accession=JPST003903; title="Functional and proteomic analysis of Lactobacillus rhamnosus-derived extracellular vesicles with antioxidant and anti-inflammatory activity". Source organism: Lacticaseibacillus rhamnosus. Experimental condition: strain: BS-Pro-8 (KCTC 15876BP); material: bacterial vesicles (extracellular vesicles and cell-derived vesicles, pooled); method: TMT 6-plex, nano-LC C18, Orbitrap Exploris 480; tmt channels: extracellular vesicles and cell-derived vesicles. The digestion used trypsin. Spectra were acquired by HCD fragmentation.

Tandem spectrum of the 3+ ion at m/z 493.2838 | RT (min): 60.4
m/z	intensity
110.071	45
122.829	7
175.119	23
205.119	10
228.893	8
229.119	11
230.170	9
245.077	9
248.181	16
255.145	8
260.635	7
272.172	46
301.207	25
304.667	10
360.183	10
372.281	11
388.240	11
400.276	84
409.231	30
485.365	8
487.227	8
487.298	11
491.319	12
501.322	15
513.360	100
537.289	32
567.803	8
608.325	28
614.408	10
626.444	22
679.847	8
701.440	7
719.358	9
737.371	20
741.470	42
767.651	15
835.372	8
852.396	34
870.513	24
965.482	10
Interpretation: [TMT6plex]-AVILDEAQHPR
Certainty: high
Modifications: a TMT 6/10/11-plex tag on the N-terminus; Chemical formula: C62[13C]4H109N18[15N]O19; Calculated mass: 1476.8252 Da; Precursor error: +3.0 ppm; Intensity explained: 83%; Bonds covered: 10 of 10
Explained peaks:
110.07	imm(H)
175.12	y1
205.12	y3++
229.12	int LD
230.17	intact tag
245.08	int DE
255.15	y2-NH3
260.64	y4-NH3++
272.17	y2
301.21	b1
304.67	y5++
360.18	y6-H2O++
372.28	a2
400.28	b2
409.23	y3
485.37	a3
513.36	b3
537.29	y4
608.33	y5
626.44	b4
719.36	y6-H2O
737.37	y6
741.47	b5
835.37	y7-NH3
852.40	y7
870.51	b6
965.48	y8